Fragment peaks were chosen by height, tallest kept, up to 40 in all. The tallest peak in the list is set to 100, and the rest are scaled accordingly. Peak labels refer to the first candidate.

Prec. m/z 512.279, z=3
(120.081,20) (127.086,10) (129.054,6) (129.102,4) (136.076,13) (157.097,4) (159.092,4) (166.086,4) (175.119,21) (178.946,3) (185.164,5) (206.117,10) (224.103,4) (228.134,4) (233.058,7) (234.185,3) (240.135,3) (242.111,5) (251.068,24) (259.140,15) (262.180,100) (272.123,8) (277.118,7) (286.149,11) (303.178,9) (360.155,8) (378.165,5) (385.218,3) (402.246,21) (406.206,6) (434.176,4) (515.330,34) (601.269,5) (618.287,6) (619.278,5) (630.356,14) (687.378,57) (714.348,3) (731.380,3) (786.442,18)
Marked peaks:
ion	m/z
imm F	120.081
int(VG-CO)	129.102
int(VG)	157.097
y1	175.119
int(VQ)	228.134
b2-NH3	242.111
b2	259.140
int(VGD)	272.123
int(FE)	277.118
y2-NH3	286.149
y2	303.178
int(FET-H2O)	360.155
int(FET)	378.165
y3-NH3	385.218
y3	402.246
b3	406.206
y4	515.330
b5-H2O	618.287
b5-NH3	619.278
y5	630.356
y6	687.378
y7	786.442
Sequences that fit:
#1 SK[+43.0058]FETIVGDLVQR: 90%
Elemental formula: C67H111N19O22
Explained intensity: 57%
Bond coverage: 9 of 12
Source protein: Chaperone DnaK (PTSG_10149, F2UQG0)
Location: 335-347
Organism: Salpingoeca rosetta
Neutral mass: 1533.815 Da

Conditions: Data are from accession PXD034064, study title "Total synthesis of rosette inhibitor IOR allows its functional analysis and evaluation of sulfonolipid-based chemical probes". The digestion used trypsin.